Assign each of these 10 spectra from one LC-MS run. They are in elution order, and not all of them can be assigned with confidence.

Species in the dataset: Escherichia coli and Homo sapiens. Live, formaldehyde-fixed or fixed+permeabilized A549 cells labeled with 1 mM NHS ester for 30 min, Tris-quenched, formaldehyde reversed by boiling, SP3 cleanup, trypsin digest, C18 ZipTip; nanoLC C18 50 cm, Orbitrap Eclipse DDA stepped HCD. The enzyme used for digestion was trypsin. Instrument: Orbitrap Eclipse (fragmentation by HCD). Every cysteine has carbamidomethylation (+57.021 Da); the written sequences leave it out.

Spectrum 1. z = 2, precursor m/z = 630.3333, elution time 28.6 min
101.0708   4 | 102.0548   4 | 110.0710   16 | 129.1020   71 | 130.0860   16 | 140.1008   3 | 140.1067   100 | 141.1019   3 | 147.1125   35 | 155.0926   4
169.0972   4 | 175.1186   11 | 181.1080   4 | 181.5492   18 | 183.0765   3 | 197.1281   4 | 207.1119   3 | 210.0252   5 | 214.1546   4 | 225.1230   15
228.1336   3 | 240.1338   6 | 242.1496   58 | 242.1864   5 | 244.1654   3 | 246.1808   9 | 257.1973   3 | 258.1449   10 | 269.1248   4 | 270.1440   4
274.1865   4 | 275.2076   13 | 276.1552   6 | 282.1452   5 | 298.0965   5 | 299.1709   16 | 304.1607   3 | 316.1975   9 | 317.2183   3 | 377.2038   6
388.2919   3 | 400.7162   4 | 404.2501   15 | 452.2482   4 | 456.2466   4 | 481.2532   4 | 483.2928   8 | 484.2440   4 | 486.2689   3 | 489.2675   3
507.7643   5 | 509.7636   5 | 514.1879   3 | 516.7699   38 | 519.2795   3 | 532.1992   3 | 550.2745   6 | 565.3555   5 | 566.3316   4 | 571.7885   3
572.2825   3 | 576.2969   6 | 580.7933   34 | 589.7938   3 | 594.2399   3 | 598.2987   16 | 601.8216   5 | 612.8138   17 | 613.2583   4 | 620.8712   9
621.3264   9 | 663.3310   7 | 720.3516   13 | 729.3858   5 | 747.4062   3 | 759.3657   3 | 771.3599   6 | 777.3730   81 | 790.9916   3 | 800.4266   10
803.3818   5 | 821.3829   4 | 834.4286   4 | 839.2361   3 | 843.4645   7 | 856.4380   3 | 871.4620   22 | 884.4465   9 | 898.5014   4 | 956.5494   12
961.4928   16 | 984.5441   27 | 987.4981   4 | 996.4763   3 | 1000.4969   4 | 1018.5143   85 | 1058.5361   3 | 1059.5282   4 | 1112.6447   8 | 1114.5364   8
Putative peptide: GK(prop)GK(prop)GGSGDSAVK
ID confidence: 0.90
Elemental formula: C52H90N16O20
Residues whose order the peaks leave open: none
Annotated peaks:
* 129.1020 = y1-H2O
* 130.0860 = y1-NH3
* 147.1125 = y1
* 214.1546 = a2
* 225.1230 = b2-NH3
* 240.1338 = internal SAV-H2O
* 242.1496 = b2
* 246.1808 = y2
* 258.1449 = internal SAV
* 282.1452 = b3-NH3
* 299.1709 = b3
* 317.2183 = y3
* 404.2501 = y4
* 481.2532 = y10²⁺
* 483.2928 = b4
* 509.7636 = y11²⁺
* 519.2795 = y5
* 576.2969 = y6
* 601.8216 = y12²⁺
* 621.3264 = precursor-H2O²⁺
* 663.3310 = y7
* 720.3516 = y8
* 759.3657 = y9-H2O
* 777.3730 = y9
* 961.4928 = y10
* 996.4763 = b11-H2O
* 1000.4969 = y11-H2O
* 1018.5143 = y11

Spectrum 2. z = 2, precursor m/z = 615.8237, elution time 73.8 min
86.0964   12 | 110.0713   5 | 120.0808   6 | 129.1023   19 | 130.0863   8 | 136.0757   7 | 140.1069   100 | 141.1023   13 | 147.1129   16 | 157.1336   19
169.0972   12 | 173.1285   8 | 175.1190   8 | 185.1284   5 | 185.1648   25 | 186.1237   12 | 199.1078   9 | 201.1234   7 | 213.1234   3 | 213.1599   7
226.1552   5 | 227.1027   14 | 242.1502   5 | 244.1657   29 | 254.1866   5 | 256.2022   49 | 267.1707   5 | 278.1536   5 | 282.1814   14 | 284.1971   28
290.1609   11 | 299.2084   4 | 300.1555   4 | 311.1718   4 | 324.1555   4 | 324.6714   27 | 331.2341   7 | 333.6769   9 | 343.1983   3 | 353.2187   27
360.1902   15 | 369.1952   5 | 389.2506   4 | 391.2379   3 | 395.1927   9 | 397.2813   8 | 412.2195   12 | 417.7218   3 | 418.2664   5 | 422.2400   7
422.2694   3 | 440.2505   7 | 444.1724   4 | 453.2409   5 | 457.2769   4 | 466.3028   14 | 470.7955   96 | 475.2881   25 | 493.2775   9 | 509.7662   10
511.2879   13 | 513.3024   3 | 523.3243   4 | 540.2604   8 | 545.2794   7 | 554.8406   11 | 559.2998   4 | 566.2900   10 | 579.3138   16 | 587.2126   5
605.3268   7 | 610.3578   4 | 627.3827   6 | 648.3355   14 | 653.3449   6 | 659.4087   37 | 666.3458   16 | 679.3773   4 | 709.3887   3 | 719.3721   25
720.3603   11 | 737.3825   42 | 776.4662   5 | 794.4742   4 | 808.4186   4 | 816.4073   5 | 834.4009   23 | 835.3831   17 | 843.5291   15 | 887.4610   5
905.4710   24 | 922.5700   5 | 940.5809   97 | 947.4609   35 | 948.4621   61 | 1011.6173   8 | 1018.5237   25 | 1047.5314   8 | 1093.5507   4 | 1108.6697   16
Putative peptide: VK(prop)GDMDVSVPK
ID confidence: 0.40
Annotated peaks:
* 129.1023 = y1-H2O
* 130.0863 = y1-NH3
* 147.1129 = y1
* 226.1552 = y2-H2O
* 244.1657 = y2
* 256.2022 = a2
* 267.1707 = b2-NH3
* 284.1971 = b2
* 566.2900 = y10²⁺

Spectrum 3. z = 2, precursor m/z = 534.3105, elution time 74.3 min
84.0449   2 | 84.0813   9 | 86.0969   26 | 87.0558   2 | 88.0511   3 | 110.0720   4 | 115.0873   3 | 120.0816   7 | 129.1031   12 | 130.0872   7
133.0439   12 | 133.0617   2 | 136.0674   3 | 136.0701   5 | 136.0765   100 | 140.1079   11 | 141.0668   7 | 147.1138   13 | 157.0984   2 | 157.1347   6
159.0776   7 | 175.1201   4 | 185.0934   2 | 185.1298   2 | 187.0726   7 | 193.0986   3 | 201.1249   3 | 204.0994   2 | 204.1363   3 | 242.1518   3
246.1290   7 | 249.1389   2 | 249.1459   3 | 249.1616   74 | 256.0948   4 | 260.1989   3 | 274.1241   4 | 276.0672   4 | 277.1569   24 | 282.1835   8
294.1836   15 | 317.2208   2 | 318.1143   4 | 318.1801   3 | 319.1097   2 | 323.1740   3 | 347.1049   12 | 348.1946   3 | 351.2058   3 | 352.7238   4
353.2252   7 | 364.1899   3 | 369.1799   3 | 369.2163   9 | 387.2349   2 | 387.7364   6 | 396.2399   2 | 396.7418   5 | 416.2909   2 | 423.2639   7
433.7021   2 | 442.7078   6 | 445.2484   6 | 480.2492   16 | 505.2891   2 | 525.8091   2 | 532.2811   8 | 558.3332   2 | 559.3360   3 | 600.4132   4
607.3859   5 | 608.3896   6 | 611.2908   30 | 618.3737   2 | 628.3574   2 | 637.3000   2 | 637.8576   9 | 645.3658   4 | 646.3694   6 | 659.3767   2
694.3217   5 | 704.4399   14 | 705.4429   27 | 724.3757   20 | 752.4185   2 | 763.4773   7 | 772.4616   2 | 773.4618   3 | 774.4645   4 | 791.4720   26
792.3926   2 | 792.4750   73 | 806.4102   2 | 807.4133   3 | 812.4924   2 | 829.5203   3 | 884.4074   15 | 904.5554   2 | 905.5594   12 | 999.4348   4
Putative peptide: YLSPK(prop)YIK
ID confidence: 0.90
Elemental formula: C53H82N10O13
Residues whose order the peaks leave open: none
Annotated peaks:
* 84.0813 = immonium K-NH3
* 86.0969 = immonium L/I
* 129.1031 = y1-H2O
* 130.0872 = y1-NH3
* 136.0765 = immonium Y
* 147.1138 = y1
* 249.1616 = a2
* 260.1989 = y2
* 277.1569 = b2
* 351.2058 = internal SPK(prop)-H2O
* 352.7238 = y5²⁺
* 364.1899 = b3
* 369.2163 = internal SPK(prop)
* 387.2349 = y6-H2O²⁺
* 396.2399 = y6²⁺
* 423.2639 = y3
* 445.2484 = internal PK(prop)Y
* 532.2811 = internal SPK(prop)Y
* 558.3332 = internal PK(prop)YI
* 607.3859 = y4
* 645.3658 = b5
* 704.4399 = y5
* 773.4618 = y6-H2O
* 791.4720 = y6
* 904.5554 = y7

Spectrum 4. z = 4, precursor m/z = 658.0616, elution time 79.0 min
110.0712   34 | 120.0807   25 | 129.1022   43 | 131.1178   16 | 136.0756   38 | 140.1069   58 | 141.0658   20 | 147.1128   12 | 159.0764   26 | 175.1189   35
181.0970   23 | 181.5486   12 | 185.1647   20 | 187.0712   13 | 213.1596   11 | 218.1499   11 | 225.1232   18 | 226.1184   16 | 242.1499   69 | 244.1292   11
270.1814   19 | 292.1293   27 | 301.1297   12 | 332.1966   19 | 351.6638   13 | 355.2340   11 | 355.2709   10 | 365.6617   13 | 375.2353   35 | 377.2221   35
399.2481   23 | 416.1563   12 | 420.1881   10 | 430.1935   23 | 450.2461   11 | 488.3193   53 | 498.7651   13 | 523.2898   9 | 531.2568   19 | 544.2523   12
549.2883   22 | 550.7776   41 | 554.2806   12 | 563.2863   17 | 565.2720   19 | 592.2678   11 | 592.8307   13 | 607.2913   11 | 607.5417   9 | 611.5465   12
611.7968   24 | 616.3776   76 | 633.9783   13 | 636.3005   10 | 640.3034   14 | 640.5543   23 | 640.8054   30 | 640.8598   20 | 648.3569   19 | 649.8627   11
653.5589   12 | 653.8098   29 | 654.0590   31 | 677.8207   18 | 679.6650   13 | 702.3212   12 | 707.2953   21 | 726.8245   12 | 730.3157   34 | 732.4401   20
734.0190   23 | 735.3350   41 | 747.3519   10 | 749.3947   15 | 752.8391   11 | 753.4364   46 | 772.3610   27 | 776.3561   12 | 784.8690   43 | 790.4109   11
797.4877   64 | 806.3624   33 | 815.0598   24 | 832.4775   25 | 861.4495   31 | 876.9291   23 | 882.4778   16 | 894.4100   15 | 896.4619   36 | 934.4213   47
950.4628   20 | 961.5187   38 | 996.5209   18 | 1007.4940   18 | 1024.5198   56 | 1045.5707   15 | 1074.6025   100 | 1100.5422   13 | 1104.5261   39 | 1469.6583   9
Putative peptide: ADKDYHFK(prop)VDNDENEHQLSLR
ID confidence: 0.90
Elemental formula: C113H169N33O40
Residues whose order the peaks leave open: N11-D12, S19-L20
Annotated peaks:
* 110.0712 = immonium H
* 120.0807 = immonium F
* 136.0756 = immonium Y
* 159.0764 = a2
* 175.1189 = y1
* 187.0712 = b2
* 365.6617 = b6²⁺
* 375.2353 = y3
* 377.2221 = y6²⁺
* 416.1563 = internal DYH
* 430.1935 = b4
* 488.3193 = y4
* 498.7651 = y8²⁺
* 531.2568 = b8²⁺
* 544.2523 = internal KDYH
* 554.2806 = y9-H2O²⁺
* 563.2863 = y9²⁺
* 611.5465 = y19⁴⁺
* 611.7968 = y10-H2O²⁺
* 616.3776 = y5
* 633.9783 = y15³⁺
* 640.3034 = y20⁴⁺
* 640.5543 = y20⁴⁺ isotope
* 640.8054 = y20⁴⁺ 2nd isotope
* 653.5589 = precursor-H2O⁴⁺
* 653.8098 = precursor-NH3⁴⁺
* 654.0590 = precursor-NH3⁴⁺ isotope
* 677.8207 = y11²⁺
* 679.6650 = y16³⁺
* 702.3212 = a6
* 726.8245 = y12-NH3²⁺
* 730.3157 = b6
* 734.0190 = y17³⁺
* 735.3350 = y12²⁺
* 752.8391 = b12²⁺
* 753.4364 = y6
* 772.3610 = y18³⁺
* 776.3561 = y13-NH3²⁺
* 784.8690 = y13²⁺
* 815.0598 = y19³⁺
* 876.9291 = y14²⁺
* 882.4778 = y7
* 950.4628 = y15²⁺
* 996.5209 = y8
* 1469.6583 = y12

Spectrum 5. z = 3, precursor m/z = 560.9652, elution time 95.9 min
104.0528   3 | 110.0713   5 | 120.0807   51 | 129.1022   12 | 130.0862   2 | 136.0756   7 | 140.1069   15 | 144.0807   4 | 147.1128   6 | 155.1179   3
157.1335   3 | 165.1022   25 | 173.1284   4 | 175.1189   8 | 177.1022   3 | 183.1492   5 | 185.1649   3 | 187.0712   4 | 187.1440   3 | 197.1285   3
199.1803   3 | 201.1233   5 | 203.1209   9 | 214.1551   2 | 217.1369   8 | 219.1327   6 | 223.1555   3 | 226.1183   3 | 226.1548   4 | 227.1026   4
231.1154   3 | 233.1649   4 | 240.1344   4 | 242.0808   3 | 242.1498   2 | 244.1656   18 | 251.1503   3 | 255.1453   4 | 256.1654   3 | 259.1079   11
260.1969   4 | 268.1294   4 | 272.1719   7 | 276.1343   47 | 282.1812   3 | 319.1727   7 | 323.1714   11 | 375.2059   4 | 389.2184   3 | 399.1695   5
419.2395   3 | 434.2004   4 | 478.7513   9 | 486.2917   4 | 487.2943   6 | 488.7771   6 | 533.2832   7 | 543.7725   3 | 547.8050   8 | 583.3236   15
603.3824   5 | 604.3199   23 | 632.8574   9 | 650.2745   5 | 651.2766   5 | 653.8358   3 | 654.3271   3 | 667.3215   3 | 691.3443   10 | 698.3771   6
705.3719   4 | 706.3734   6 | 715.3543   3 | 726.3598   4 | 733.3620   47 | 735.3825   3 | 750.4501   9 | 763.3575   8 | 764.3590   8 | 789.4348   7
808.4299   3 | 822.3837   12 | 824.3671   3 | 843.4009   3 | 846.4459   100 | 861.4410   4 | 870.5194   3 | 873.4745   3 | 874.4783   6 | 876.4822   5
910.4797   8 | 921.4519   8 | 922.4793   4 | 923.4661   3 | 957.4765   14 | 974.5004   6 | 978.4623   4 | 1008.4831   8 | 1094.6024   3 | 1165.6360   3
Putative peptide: EGVMVAK(prop)K(prop)DVHMPK
ID confidence: 0.40
Annotated peaks:
* 104.0528 = immonium M
* 110.0713 = immonium H
* 129.1022 = y1-H2O
* 130.0862 = y1-NH3
* 147.1128 = y1
* 187.0712 = b2
* 226.1548 = y2-H2O
* 244.1656 = y2
* 268.1294 = b3-H2O
* 375.2059 = y3
* 399.1695 = b4-H2O
* 547.8050 = y8²⁺
* 583.3236 = y9²⁺
* 632.8574 = y10²⁺
* 698.3771 = y11²⁺
* 726.3598 = y6
* 910.4797 = y7
* 1094.6024 = y8
* 1165.6360 = y9

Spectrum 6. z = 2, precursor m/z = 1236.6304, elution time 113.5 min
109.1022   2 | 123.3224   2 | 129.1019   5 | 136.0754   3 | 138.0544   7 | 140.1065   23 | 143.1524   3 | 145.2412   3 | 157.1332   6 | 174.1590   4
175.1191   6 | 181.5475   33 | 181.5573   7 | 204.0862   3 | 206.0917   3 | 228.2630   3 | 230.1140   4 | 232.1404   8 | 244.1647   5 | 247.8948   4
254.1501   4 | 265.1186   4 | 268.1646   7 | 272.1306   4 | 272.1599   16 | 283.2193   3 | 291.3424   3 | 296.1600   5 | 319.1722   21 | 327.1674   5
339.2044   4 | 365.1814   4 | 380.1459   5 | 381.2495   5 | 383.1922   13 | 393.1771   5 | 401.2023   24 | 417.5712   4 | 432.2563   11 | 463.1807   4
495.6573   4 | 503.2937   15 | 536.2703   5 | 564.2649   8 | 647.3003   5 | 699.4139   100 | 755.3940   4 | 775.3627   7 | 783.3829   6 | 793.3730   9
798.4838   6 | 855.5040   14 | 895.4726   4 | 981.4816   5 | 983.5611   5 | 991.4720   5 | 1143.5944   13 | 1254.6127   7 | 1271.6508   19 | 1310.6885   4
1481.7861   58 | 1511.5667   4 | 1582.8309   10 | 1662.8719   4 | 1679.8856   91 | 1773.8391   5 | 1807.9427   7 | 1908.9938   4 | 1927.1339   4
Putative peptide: K(prop)SEYTQPTPIQCQGVPVALSGR
ID confidence: 0.85
Next best: (prop)-KSEYTQPTPIQCQGVPVALSGR 0.05
Elemental formula: C107H174N30O35S
Residues whose order the peaks leave open: K1-S2, P9-I10, P16-V17
Annotated peaks for the leading candidate:
* 136.0754 = immonium Y
* 157.1332 = a1
* 175.1191 = y1
* 230.1140 = internal TQ
* 232.1404 = y2
* 244.1647 = a2
* 254.1501 = b2-H2O
* 265.1186 = internal YT
* 268.1646 = internal PVA
* 272.1599 = b2
* 296.1600 = internal PTP
* 319.1722 = y3
* 327.1674 = internal TQP
* 339.2044 = internal PIQ
* 380.1459 = internal SEY
* 381.2495 = internal PVAL
* 383.1922 = b3-H2O
* 393.1771 = internal YTQ
* 401.2023 = b3
* 432.2563 = y4
* 503.2937 = y5
* 536.2703 = a4
* 564.2649 = b4
* 647.3003 = b5-H2O
* 699.4139 = y7
* 775.3627 = b6-H2O
* 793.3730 = b6
* 798.4838 = y8
* 855.5040 = y9
* 895.4726 = y17-H2O²⁺
* 983.5611 = y10
* 991.4720 = b8
* 1143.5944 = y11
* 1271.6508 = y12
* 1481.7861 = y14
* 1582.8309 = y15
* 1662.8719 = y16-NH3
* 1679.8856 = y16
* 1773.8391 = b15
* 1807.9427 = y17
* 1908.9938 = y18

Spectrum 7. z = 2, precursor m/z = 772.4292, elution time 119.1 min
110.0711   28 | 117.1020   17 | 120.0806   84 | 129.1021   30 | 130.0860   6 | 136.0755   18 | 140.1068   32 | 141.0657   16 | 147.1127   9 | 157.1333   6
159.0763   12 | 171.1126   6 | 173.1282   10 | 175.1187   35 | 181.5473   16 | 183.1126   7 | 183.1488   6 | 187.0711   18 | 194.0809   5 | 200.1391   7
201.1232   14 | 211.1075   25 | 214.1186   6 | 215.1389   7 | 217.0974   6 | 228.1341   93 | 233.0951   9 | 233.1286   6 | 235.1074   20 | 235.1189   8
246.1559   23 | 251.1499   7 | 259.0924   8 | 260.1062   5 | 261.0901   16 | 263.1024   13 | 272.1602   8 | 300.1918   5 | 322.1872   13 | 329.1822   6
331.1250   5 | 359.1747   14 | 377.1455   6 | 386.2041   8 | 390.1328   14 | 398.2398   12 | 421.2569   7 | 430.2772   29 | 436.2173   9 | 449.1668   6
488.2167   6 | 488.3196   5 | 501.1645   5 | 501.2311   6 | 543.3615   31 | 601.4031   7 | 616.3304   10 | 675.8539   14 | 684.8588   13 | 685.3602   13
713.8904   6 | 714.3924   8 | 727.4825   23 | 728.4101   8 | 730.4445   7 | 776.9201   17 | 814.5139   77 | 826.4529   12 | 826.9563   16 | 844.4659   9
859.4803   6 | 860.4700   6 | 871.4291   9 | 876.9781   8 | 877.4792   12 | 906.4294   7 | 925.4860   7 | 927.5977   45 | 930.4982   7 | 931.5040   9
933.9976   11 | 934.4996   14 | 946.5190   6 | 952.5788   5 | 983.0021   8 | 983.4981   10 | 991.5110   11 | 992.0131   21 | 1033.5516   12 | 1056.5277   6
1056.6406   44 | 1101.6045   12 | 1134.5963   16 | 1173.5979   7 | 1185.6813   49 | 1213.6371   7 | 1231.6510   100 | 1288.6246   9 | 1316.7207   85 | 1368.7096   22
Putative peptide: VQMEELSK(prop)LK(prop)AR
ID confidence: 0.90
Elemental formula: C67H118N18O21S
Residues whose order the peaks leave open: V1-Q2
Annotated peaks:
* 175.1187 = y1
* 200.1391 = a2
* 211.1075 = b2-NH3
* 228.1341 = b2
* 246.1559 = y2
* 359.1747 = b3
* 390.1328 = internal MEE
* 430.2772 = y3
* 488.2167 = b4
* 543.3615 = y4
* 713.8904 = y11-H2O²⁺
* 714.3924 = y11-H2O²⁺ isotope
* 727.4825 = y5
* 814.5139 = y6
* 927.5977 = y7
* 1056.6406 = y8
* 1185.6813 = y9
* 1316.7207 = y10

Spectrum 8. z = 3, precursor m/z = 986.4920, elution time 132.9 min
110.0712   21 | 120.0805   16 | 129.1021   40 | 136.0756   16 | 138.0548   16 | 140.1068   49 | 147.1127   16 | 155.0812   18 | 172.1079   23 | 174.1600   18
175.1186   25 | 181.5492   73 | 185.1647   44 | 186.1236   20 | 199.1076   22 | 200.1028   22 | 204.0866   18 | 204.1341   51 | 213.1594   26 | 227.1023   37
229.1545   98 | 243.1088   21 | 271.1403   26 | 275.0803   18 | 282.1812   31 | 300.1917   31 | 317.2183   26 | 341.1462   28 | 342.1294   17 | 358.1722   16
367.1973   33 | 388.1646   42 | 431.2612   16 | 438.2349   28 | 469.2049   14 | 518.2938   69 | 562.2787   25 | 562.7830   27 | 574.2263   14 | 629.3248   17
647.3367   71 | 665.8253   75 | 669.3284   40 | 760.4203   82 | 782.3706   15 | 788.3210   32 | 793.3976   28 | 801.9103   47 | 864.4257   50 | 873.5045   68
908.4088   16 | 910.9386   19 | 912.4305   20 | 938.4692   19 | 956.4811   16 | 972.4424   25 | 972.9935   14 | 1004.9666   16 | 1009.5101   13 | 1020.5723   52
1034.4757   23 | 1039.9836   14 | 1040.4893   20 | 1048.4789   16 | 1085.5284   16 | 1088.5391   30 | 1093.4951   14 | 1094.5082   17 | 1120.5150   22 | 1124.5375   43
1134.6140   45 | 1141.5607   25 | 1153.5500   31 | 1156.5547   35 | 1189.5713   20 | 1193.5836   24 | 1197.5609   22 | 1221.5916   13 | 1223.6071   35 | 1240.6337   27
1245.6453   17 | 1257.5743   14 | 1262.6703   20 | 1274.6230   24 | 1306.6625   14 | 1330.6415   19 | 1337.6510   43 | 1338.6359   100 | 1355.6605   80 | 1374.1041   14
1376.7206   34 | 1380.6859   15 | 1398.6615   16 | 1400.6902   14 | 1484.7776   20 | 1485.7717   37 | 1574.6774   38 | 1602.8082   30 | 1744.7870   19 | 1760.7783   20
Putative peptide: QAALK(prop)SHYADVDPENQNFLLESNLGK
ID confidence: 0.90
Elemental formula: C130H201N35O44
Residues whose order the peaks leave open: Q1-A2, L4-D10, P13-E14
Annotated peaks:
* 110.0712 = immonium H
* 120.0805 = immonium F
* 129.1021 = y1-H2O
* 136.0756 = immonium Y
* 147.1127 = y1
* 172.1079 = a2
* 186.1236 = y2-H2O
* 199.1076 = internal PE-CO
* 200.1028 = b2
* 204.1341 = y2
* 227.1023 = internal PE
* 243.1088 = internal NQ
* 271.1403 = b3
* 300.1917 = y3-NH3
* 317.2183 = y3
* 341.1462 = internal PEN
* 342.1294 = internal DPE
* 367.1973 = b4-NH3
* 388.1646 = internal SHY
* 431.2612 = y4
* 469.2049 = internal PENQ
* 518.2938 = y5
* 562.2787 = b10-H2O²⁺
* 562.7830 = b10-H2O²⁺ isotope
* 629.3248 = y6-H2O
* 647.3367 = y6
* 669.3284 = b12-H2O²⁺
* 760.4203 = y7
* 782.3706 = b14-H2O²⁺
* 793.3976 = y14-NH3²⁺
* 801.9103 = y14²⁺
* 873.5045 = y8
* 912.4305 = b16²⁺
* 938.4692 = b8-NH3
* 1009.5101 = b9-NH3
* 1020.5723 = y9
* 1034.4757 = b18-NH3²⁺
* 1124.5375 = b10-NH3
* 1134.6140 = y10
* 1141.5607 = b10
* 1223.6071 = b11-NH3
* 1240.6337 = b11
* 1245.6453 = y11-NH3
* 1262.6703 = y11
* 1337.6510 = b12-H2O
* 1338.6359 = b12-NH3
* 1355.6605 = b12
* 1376.7206 = y12
* 1602.8082 = y14

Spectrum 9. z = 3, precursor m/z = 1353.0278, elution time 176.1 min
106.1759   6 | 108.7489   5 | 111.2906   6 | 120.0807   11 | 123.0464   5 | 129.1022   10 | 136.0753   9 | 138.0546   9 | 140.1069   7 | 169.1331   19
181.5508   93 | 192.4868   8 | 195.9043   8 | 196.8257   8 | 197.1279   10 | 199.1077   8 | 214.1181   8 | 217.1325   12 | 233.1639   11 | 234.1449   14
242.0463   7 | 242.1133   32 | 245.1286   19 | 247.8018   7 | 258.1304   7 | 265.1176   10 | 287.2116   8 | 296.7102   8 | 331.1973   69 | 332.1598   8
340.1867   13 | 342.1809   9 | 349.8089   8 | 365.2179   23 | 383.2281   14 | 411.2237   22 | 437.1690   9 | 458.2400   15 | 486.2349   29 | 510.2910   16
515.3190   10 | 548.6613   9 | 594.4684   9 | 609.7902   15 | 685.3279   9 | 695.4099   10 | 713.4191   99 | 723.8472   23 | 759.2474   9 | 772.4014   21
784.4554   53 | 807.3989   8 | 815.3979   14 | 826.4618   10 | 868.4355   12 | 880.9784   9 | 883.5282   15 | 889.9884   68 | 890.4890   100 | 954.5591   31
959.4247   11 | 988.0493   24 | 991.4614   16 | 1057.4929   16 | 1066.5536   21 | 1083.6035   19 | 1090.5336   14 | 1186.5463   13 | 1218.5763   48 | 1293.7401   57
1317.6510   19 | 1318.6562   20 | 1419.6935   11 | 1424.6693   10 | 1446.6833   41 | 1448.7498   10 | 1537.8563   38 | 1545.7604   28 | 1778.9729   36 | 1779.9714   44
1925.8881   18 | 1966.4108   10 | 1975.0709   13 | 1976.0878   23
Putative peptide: FLPREEGPYEVEVTYDGVPVPGSPFPLEAVAPTK(prop)PSK as its M+2 isotope
ID confidence: 0.90
Elemental formula: C189H284N42O57
Residues whose order the peaks leave open: F1-E6, G7-E10, T14-G17, P19-V20, P21-S23, P24-F25, P26-L27, P32-T33, S36-K37
Annotated peaks:
* 120.0807 = immonium F
* 129.1022 = y1-H2O
* 136.0753 = immonium Y
* 169.1331 = internal VP-CO
* 197.1279 = internal VP
* 199.1077 = internal PT
* 217.1325 = internal PF-CO
* 233.1639 = a2
* 234.1449 = y2
* 242.1133 = internal PGS
* 245.1286 = internal PF
* 265.1176 = internal TY
* 331.1973 = y3
* 332.1598 = internal SPF
* 340.1867 = internal PLE
* 342.1809 = internal PFP
* 365.2179 = internal PTK(prop)-H2O
* 383.2281 = internal PTK(prop)
* 411.2237 = internal PLEA
* 437.1690 = internal TYDG
* 486.2349 = internal PGSPF
* 510.2910 = internal PLEAV
* 515.3190 = y4
* 609.7902 = b10²⁺
* 695.4099 = y6-H2O
* 713.4191 = y6
* 723.8472 = b12²⁺
* 772.4014 = b6
* 784.4554 = y7
* 815.3979 = b14-NH3²⁺
* 880.9784 = y17-H2O²⁺
* 883.5282 = y8
* 889.9884 = y17²⁺
* 890.4890 = y17²⁺ isotope
* 954.5591 = y9
* 988.0493 = y19²⁺
* 991.4614 = b17²⁺
* 1083.6035 = y10
* 1218.5763 = b10
* 1293.7401 = y12
* 1317.6510 = b11
* 1318.6562 = b11 isotope
* 1446.6833 = b12
* 1537.8563 = y14
* 1545.7604 = b13
* 1778.9729 = y17
* 1779.9714 = y17 isotope
* 1975.0709 = y19
* 1976.0878 = y19 isotope

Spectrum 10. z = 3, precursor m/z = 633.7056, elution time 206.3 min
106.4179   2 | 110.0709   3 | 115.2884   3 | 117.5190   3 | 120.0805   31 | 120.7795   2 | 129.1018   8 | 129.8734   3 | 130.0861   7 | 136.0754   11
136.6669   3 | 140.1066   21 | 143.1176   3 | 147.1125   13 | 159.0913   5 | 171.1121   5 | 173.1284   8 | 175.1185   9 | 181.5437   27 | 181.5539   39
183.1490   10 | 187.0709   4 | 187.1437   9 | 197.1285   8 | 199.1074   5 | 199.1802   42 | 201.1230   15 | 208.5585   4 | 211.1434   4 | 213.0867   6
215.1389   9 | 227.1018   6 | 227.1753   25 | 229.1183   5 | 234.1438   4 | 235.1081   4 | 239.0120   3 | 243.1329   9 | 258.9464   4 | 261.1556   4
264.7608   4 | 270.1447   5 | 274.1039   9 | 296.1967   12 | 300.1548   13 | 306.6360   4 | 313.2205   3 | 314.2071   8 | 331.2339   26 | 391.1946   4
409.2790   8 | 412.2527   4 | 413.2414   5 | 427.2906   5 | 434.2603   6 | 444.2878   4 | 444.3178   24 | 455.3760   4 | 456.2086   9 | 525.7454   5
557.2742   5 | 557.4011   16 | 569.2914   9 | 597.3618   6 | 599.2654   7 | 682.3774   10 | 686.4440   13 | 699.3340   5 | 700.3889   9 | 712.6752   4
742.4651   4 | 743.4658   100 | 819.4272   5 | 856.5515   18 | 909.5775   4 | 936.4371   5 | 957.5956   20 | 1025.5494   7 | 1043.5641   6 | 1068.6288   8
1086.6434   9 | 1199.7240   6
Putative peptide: ILSISADIETIGEILK(prop)K
ID confidence: 0.90
Elemental formula: C86H151N19O28
Residues whose order the peaks leave open: S5-D7
Annotated peaks:
* 129.1018 = y1-H2O
* 130.0861 = y1-NH3
* 143.1176 = internal IG-CO
* 147.1125 = y1
* 171.1121 = internal IG
* 173.1284 = internal LS-CO
* 187.0709 = internal AD
* 187.1437 = internal TI-CO
* 197.1285 = internal TI-H2O
* 199.1802 = a2
* 201.1230 = internal LS
* 215.1389 = internal TI
* 227.1753 = b2
* 229.1183 = internal DI
* 243.1329 = internal IE
* 274.1039 = internal SAD
* 296.1967 = b3-H2O
* 300.1548 = internal ADI
* 313.2205 = y2-H2O
* 314.2071 = b3
* 331.2339 = y2
* 409.2790 = b4-H2O
* 413.2414 = internal IGEI
* 427.2906 = b4
* 444.3178 = y3
* 557.4011 = y4
* 682.3774 = b7-H2O
* 686.4440 = y5
* 700.3889 = b7
* 743.4658 = y6
* 856.5515 = y7
* 957.5956 = y8
* 1025.5494 = b10-H2O
* 1043.5641 = b10
* 1068.6288 = y9-H2O
* 1086.6434 = y9
* 1199.7240 = y10